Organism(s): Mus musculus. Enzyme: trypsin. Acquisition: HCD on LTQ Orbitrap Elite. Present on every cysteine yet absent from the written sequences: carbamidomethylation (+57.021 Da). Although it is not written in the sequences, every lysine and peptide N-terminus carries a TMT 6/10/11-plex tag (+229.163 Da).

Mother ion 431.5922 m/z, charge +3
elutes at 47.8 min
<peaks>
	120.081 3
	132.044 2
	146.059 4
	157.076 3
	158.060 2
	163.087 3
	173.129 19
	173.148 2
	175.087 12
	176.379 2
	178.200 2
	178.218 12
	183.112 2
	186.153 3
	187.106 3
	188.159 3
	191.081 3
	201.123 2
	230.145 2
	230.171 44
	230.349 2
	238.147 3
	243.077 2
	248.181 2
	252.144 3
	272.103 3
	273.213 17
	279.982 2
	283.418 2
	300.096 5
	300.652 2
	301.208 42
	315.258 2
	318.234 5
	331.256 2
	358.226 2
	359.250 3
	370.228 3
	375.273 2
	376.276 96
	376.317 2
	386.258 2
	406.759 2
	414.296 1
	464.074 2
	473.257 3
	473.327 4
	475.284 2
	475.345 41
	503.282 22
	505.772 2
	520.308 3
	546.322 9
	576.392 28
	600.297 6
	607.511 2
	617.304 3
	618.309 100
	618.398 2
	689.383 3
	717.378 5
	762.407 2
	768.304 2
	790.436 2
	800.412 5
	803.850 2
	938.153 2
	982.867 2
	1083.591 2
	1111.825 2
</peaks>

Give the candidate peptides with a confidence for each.
  AW(ox)DVTVK (prob. 0.90)

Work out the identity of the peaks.
ion	m/z
VT-CO internal	173.129
VT-H2O internal	183.112
VT internal	201.123
intact tag	230.171
a1	273.213
b1	301.208
y1-NH3	359.250
y1	376.276
a2	475.284
y2	475.345
b2	503.282
y3	576.392
b3-H2O	600.297
b3	618.309
a4	689.383
b4	717.378
b5-H2O	800.412

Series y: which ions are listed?
y1, y2 and y3.